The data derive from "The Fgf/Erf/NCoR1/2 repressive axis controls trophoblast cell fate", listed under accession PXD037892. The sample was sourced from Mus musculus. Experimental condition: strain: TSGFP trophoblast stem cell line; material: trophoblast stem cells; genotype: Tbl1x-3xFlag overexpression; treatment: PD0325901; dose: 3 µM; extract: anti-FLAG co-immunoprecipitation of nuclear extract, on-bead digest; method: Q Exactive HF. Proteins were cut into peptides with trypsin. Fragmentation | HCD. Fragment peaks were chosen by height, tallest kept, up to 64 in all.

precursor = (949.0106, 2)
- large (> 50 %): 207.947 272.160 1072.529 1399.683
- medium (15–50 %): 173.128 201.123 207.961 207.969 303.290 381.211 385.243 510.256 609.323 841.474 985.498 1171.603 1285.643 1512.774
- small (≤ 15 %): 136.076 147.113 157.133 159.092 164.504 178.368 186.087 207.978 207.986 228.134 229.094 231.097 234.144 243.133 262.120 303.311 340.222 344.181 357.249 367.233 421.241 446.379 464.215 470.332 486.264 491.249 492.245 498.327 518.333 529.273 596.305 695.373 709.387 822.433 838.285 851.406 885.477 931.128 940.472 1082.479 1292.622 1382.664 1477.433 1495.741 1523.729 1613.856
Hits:
1) SLALLNNVSYNVVEFSK (99%)
PTMs: none; Share of listed intensity explained: 64%; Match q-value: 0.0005; Organism: Mus musculus; Specificity: one end was not made by the enzyme; Residues the ladder does not order: S1-L2, N11-V12
Annotation: 136.076 -> immonium Y | 147.113 -> y1 | 173.128 -> a2 | 201.123 -> b2 | 228.134 -> internal LN | 229.094 -> internal NN | 234.144 -> y2 | 272.160 -> b3 | 357.249 -> a4 | 367.233 -> b4-H2O | 381.211 -> y3 | 385.243 -> b4 | 464.215 -> internal NVSY | 470.332 -> a5 | 492.245 -> y4-H2O | 498.327 -> b5 | 510.256 -> y4 | 609.323 -> y5 | 709.387 -> b7-NH3 | 822.433 -> y7 | 985.498 -> y8 | 1072.529 -> y9 | 1171.603 -> y10 | 1285.643 -> y11 | 1382.664 -> y12-NH3 | 1399.683 -> y12 | 1495.741 -> y13-NH3 | 1512.774 -> y13